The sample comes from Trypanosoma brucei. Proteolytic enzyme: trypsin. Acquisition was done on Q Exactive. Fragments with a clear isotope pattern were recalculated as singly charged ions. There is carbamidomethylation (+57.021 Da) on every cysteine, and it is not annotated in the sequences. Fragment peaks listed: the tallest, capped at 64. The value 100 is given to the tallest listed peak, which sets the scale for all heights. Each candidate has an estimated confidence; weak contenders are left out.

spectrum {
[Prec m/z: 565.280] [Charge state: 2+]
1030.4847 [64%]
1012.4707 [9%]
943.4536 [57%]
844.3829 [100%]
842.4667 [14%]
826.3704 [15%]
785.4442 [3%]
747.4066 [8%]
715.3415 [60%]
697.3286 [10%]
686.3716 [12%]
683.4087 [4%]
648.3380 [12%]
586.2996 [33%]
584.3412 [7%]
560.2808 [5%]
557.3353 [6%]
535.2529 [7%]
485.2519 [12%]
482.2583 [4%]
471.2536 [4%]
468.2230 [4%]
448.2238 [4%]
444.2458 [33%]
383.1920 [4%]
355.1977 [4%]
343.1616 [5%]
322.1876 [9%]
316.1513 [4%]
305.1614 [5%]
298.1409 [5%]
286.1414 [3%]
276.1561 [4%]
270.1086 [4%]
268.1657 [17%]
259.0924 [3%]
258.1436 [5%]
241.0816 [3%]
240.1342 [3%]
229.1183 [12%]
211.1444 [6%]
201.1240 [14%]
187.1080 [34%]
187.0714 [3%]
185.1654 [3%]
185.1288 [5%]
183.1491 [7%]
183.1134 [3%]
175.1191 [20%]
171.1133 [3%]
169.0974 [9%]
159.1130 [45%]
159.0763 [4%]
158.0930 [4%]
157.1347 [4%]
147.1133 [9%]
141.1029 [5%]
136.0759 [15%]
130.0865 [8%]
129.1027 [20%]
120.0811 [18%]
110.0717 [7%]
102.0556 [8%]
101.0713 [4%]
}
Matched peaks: y1 +R = 175.1191, y2 +F = 322.1876, y3 +Y = 485.2519, y4 +T = 586.2996, y5 +E = 715.3415, y6 +E = 844.3829, y7 +V = 943.4536, y8 +S = 1030.4847, b2 +VS = 187.1080, y1-NH3 = 158.0930, y2-NH3 = 305.1614, y3-NH3 = 468.2230, y5-H2O = 697.3286, y6-H2O = 826.3704, y8-H2O = 1012.4707, b2-H2O = 169.0974, b3-H2O = 268.1657, a2 = 159.1130, internal VE-CO = 201.1240, internal VE = 229.1183, internal EE-H2O = 241.0816, internal EE = 259.0924, internal SVE-H2O = 298.1409, internal SVE = 316.1513, immonium E = 102.0556, immonium F = 120.0811, immonium Y = 136.0759
Proposed peptide: VSVEETYFR (near certain, 99%)
Bonds covered: 8 of 8 | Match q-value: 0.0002 | Precursor neutral mass: 1128.545 Da | Order taken from the database: none